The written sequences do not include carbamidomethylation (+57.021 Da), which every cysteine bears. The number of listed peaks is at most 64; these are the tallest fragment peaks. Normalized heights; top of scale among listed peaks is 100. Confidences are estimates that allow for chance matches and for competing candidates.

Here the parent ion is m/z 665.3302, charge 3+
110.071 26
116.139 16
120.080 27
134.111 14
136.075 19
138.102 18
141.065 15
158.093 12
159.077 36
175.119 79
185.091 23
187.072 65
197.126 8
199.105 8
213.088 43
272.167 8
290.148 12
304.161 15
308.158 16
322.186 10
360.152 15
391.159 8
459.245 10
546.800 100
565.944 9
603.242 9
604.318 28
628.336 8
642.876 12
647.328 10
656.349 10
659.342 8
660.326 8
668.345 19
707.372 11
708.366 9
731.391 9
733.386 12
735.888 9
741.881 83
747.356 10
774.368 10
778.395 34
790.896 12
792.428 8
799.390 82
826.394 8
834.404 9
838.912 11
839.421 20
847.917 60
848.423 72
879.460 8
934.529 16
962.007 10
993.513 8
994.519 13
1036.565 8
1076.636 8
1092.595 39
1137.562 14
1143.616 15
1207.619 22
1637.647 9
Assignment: GELPDFQDGTK(+28.03)ATFHFR
ID confidence: 90%
Mass error: -0.3 ppm
Explained intensity: 69%
Backbone bonds with an ion: 12 of 16
Observed mass: 1992.969 Da
Residues whose order the peaks leave open: G1-E2, G9-T10, A12-F14
Assigned peaks: immonium H (110.071), immonium F (120.080), y1-17 (158.093), a2 (159.077), y1 (175.119), PD-28 internal (185.091), b2 (187.072), PD internal (213.088), y2 (322.186), DFQ internal (391.159), y3 (459.245), y9^2 (546.800), PDFQD internal (603.242), y10^2 (604.318), y11-18^2 (659.342), y11^2 (668.345), y12^2 (741.881), y6 (778.395), y13^2 (799.390), y14-18^2 (838.912), y14-18^2 M+1 (839.421), y14^2 (847.917), y14^2 M+1 (848.423), y7 (934.529), y9 (1092.595), y10 (1207.619)

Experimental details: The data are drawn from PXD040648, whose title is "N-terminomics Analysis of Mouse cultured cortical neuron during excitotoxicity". Sample source (organism): Mus musculus. Sample details: strain: C57BL/6; material: primary cortical neurons (embryonic, 7 days in vitro); medium: neurobasal medium with B27; extract: N-terminal peptide enrichment (TAILS); fraction: fraction 2. Peptides were generated by digestion with trypsin. Which instrument and fragmentation? LTQ Orbitrap and HCD.